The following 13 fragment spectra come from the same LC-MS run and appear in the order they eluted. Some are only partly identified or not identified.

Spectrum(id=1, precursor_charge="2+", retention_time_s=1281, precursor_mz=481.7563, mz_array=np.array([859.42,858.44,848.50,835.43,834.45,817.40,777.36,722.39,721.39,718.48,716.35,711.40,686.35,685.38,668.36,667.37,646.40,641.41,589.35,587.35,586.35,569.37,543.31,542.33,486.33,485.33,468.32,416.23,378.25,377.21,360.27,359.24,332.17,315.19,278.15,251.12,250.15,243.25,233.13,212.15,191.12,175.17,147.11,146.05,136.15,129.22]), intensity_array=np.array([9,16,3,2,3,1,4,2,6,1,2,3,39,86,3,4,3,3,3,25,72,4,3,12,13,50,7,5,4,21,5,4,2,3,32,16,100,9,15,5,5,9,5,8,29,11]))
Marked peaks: [(250.15, "a2"), (685.38, "y6"), (586.35, "y5"), (485.33, "y4"), (686.35, "y6 13C"), (278.15, "b2"), (136.15, "Y immonium"), (587.35, "y5 13C"), (377.21, "b3"), (486.33, "y4 13C"), (175.17, "y1"), (243.25, "y4++"), (468.32, "y4-NH3"), (360.27, "b3-NH3"), (667.37, "y6-H2O"), (378.25, "b3 13C"), (359.24, "b3-H2O"), (569.37, "y5-NH3"), (646.40, "a6"), (848.50, "y7")]
Peptide: NYVTPVNR
Confidence in the match: probable, 90%
Next best: none found

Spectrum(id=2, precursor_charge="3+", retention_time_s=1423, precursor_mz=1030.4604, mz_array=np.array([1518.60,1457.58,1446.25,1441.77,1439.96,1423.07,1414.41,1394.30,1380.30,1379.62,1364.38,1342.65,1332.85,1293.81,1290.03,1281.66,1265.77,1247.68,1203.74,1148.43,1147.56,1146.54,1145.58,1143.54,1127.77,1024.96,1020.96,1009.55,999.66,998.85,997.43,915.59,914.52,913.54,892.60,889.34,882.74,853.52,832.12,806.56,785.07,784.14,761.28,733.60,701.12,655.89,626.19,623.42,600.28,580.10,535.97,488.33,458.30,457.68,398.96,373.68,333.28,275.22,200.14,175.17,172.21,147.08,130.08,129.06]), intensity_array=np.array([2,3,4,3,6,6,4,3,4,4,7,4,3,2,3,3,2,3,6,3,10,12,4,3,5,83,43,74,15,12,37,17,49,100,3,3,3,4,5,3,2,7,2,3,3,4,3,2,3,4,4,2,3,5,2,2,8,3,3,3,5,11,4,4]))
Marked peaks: no ion series assigned
Peptide: unassigned

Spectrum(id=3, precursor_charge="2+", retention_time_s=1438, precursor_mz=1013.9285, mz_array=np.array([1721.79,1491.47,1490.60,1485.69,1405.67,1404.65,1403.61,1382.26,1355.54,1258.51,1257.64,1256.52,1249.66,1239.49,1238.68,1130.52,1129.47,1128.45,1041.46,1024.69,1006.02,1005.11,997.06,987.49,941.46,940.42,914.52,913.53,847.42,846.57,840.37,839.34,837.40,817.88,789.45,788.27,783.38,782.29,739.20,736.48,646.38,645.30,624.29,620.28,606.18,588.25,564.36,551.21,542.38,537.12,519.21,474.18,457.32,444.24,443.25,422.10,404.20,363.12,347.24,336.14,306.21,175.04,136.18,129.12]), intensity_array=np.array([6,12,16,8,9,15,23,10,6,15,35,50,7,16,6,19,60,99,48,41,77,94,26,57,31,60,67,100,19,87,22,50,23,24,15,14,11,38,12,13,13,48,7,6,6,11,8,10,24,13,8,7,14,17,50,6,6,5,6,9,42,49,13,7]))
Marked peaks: [(1128.45, "y10"), (1005.11, "p-H2O++"), (846.57, "y16++"), (940.42, "y8"), (1129.47, "y10 13C"), (443.25, "y3"), (839.34, "y7"), (1256.52, "y11"), (175.04, "y1"), (645.30, "y5"), (1041.46, "y9"), (306.21, "y2"), (782.29, "y6"), (1257.64, "y11 13C"), (941.46, "y8 13C"), (817.88, "y15++"), (542.38, "y4"), (1403.61, "y12"), (837.40, "y16-H2O++"), (840.37, "y7 13C"), (444.24, "y3 13C"), (1490.60, "y13"), (1239.49, "y11-NH3"), (1404.65, "y12 13C"), (789.45, "y14++"), (646.38, "y5 13C"), (537.12, "b6"), (1491.47, "y13 13C"), (783.38, "y6 13C"), (336.14, "b3"), (1485.69, "b15"), (519.21, "b6-H2O"), (624.29, "b7"), (606.18, "b7-H2O"), (422.10, "a5"), (1238.68, "y11-H2O"), (1721.79, "b17")]
Peptide: YGDGGSSFQSTTGHCVHMR
Confidence in the match: probable, 90%
Next best: none found

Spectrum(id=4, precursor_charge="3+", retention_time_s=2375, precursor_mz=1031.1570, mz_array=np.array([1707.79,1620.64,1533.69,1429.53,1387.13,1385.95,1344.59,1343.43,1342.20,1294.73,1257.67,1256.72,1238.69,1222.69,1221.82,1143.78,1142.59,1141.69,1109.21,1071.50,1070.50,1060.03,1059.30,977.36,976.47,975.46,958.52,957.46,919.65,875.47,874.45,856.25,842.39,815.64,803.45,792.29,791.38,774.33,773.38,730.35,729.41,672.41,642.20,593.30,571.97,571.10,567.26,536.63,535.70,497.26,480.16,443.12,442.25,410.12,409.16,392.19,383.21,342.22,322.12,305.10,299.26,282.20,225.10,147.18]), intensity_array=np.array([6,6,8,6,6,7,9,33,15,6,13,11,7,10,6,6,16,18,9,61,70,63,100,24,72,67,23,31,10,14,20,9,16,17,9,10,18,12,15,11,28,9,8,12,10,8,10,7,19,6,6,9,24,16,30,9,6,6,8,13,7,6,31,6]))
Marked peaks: [(1059.30, "y21++"), (1070.50, "y10"), (975.46, "b10"), (1060.03, "b22++"), (957.46, "b10-H2O"), (409.16, "b4"), (729.41, "y7"), (442.25, "y4"), (958.52, "b10-H2O 13C"), (874.45, "b9"), (535.70, "y10++"), (1141.69, "y11"), (1142.59, "y11 13C"), (842.39, "y8"), (1342.20, "y27++"), (875.47, "b9 13C"), (305.10, "y3"), (593.30, "b6"), (1256.72, "y12 or b13"), (730.35, "y7 13C"), (443.12, "y4 13C"), (803.45, "b8"), (672.41, "y13++ or b7-H2O"), (322.12, "b3"), (642.20, "y6"), (1533.69, "y15"), (1620.64, "y16"), (1707.79, "y17"), (1429.53, "y14-NH3"), (147.18, "y1")]
Peptide: SPHSPSPIATPPSQSSSCSDAPMLSTVHSAK
Confidence in the match: probable, 90%
Next best: none found

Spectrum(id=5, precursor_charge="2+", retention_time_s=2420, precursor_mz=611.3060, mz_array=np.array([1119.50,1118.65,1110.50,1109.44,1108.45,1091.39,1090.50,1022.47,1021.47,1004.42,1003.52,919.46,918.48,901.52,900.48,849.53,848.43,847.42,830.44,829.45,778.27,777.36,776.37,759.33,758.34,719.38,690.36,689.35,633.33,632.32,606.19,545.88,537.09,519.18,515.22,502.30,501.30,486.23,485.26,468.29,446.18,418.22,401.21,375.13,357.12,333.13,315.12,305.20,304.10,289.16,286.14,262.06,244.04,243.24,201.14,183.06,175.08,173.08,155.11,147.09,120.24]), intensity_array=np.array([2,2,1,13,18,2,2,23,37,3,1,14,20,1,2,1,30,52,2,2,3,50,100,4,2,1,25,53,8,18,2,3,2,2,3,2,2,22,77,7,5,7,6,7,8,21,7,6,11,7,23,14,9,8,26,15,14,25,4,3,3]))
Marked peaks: no ion series assigned
Peptide: unknown

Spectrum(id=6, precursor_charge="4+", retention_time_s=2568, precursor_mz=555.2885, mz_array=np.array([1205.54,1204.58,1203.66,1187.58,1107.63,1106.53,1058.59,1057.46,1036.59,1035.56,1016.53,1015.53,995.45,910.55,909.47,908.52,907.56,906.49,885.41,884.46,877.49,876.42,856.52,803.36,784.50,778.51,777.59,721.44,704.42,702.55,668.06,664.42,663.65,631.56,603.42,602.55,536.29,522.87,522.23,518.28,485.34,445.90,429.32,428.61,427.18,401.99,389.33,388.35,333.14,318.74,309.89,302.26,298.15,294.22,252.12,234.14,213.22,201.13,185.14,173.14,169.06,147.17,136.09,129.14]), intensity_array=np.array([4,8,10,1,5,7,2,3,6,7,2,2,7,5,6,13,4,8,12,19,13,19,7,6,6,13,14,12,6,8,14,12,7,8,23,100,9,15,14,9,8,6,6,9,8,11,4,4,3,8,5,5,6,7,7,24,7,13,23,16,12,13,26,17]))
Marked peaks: [(602.55, "y10++"), (136.09, "Y immonium"), (664.42, "b11++"), (631.56, "y5")]
Peptide: FSTRDYIMEPSIFNTLKR
Confidence in the match: unlikely, 25%
Next best: another sequence or form (likely, 75%)

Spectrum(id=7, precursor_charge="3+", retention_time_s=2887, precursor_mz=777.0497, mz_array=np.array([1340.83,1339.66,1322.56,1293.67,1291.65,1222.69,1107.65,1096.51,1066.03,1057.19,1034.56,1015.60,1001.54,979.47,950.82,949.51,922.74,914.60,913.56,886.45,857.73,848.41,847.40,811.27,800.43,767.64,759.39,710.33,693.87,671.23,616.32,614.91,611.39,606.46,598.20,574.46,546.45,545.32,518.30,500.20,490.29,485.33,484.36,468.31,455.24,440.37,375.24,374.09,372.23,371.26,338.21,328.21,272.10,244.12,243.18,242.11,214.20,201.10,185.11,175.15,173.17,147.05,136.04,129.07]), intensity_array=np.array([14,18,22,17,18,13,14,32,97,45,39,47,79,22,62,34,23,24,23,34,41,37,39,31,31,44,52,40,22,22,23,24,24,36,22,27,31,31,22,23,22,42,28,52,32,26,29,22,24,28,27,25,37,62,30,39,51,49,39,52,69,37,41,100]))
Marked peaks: [(129.07, "y1-H2O"), (244.12, "y2"), (468.31, "y4-H2O or b4-H2O"), (214.20, "a2"), (710.33, "b6-H2O"), (242.11, "b2"), (147.05, "y1"), (338.21, "b3-NH3"), (922.74, "y16++ or b16++"), (598.20, "b5-NH3 or y5-NH3")]
Peptide: QLLMELGQNNDSEIEENKPK
Confidence in the match: probable, 90%
Next best: none found

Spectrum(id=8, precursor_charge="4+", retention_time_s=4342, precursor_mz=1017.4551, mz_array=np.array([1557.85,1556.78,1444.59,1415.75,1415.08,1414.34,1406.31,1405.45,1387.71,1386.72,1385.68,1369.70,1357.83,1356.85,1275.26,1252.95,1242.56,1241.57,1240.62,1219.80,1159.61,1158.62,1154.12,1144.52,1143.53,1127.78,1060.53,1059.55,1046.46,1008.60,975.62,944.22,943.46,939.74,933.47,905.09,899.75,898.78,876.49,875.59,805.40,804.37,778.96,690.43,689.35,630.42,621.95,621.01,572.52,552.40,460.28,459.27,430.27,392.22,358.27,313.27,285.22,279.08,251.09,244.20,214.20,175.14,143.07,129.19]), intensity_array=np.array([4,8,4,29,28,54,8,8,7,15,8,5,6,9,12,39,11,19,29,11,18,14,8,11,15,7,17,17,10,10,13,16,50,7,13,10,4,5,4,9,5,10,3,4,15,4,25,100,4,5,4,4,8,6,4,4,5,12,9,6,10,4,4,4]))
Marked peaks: no ion series assigned
Peptide: unidentified

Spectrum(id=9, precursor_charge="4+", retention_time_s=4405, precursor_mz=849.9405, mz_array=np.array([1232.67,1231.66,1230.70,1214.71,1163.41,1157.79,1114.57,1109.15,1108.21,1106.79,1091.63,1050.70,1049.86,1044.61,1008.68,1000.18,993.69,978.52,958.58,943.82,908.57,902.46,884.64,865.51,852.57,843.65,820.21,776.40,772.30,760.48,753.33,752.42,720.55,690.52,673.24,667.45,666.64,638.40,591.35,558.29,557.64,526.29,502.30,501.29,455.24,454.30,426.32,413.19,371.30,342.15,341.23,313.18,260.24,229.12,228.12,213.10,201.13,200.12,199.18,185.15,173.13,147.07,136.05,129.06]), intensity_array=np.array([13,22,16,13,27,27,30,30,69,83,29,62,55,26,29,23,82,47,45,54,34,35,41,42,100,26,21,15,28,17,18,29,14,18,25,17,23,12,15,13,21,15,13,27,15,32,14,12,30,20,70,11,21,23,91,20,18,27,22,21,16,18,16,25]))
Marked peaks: no ion series assigned
Peptide: no reliable match

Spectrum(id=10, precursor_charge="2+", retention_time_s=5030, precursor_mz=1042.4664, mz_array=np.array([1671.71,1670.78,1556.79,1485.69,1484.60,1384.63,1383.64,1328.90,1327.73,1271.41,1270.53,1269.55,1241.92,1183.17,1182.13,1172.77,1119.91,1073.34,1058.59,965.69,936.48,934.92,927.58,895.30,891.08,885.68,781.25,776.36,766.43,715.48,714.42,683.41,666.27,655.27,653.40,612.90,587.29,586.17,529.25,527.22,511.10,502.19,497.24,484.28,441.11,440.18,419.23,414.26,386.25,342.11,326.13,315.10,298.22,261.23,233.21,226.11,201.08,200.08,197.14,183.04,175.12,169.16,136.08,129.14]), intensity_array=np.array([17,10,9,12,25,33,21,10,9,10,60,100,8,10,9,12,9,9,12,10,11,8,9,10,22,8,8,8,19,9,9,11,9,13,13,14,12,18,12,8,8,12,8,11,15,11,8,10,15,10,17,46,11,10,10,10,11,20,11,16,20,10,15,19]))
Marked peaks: [(1269.55, "y10"), (1270.53, "y10 13C"), (315.10, "b3"), (1484.60, "y12"), (1383.64, "y11"), (175.12, "y1"), (200.08, "b2"), (766.43, "y6"), (183.04, "b2-NH3"), (386.25, "a4"), (136.08, "Y immonium"), (653.40, "y5"), (529.25, "b5"), (1485.69, "y12 13C"), (1058.59, "y8"), (298.22, "b3-NH3"), (683.41, "b7-H2O or y11-H2O++"), (1670.78, "y14"), (895.30, "y7 or b9-NH3"), (414.26, "b4"), (885.68, "y15++"), (419.23, "y3")]
Peptide: AQDVDATNPNYEIMCMIR
Confidence in the match: probable, 90%
Next best: none found

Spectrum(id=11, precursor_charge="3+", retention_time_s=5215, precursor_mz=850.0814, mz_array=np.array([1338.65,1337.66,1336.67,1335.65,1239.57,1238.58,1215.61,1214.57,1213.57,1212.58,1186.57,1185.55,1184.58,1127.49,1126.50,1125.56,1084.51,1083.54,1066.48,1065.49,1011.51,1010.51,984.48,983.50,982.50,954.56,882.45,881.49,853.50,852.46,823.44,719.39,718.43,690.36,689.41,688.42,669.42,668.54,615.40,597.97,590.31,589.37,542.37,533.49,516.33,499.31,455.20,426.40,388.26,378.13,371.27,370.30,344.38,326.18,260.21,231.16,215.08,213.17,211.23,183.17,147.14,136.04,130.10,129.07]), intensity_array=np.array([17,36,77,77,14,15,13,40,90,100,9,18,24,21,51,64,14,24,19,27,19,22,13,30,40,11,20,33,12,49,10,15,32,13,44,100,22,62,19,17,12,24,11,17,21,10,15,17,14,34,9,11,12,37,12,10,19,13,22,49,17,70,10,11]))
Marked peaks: [(1212.58, "y10"), (1213.57, "y10 13C"), (1336.67, "b12"), (136.04, "Y immonium"), (668.54, "b12++"), (1337.66, "b12 13C"), (378.13, "y6++"), (589.37, "y15+++"), (1010.51, "b9"), (147.14, "y1"), (213.17, "b2-H2O"), (954.56, "b17++"), (129.07, "y1-H2O"), (499.31, "y8++"), (231.16, "b2")]
Peptide: TETYDSSLIPQTQSKNNLSFM(ox)K
Confidence in the match: possible, 40%
Next best: another sequence or form (possible, 60%)

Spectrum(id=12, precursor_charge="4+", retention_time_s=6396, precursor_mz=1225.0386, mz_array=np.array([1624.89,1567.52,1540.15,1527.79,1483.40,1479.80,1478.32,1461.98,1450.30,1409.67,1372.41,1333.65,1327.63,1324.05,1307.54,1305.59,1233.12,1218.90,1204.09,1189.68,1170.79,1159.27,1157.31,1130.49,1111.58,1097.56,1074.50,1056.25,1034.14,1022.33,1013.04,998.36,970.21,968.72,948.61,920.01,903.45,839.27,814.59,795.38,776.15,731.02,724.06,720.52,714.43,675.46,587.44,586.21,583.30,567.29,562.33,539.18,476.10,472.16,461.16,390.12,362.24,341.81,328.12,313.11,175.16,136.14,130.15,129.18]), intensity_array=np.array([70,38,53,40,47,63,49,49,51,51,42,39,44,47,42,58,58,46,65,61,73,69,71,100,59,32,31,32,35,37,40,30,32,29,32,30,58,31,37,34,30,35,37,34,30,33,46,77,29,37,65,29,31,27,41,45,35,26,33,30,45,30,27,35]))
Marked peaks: no ion series assigned
Peptide: no reliable match

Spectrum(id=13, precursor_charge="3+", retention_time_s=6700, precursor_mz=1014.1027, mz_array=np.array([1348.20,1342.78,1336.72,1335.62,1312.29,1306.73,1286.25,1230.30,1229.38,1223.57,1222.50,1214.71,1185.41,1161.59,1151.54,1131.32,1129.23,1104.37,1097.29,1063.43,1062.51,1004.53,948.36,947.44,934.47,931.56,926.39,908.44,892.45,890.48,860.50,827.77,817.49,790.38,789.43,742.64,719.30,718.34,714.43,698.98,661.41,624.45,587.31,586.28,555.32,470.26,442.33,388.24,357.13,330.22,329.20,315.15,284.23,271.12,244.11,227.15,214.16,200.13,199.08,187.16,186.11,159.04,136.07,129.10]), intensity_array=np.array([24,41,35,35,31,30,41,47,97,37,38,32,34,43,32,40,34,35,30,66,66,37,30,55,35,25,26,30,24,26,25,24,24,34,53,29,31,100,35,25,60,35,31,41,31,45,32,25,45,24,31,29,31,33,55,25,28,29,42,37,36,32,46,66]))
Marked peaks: no ion series assigned
Peptide: no confident match

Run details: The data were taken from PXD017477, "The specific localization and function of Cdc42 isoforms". The biological source of the sample is Homo sapiens. The study asks whether the two splice isoforms of CDC42, the ubiquitous (CDC42u) and the brain isoform (CDC42b), bind different partners. GFP-tagged constitutively active forms of each isoform, and a GFP-only control, were expressed in HEK cells and pulled down with GFP-Trap beads. Co-precipitated proteins were identified by LC-MS/MS with 4 replicates per condition. Digestion: trypsin. Mass spectrometer: Orbitrap Fusion. Fragmentation method: HCD. Expect fragment mass errors of up to 0.5 m/z.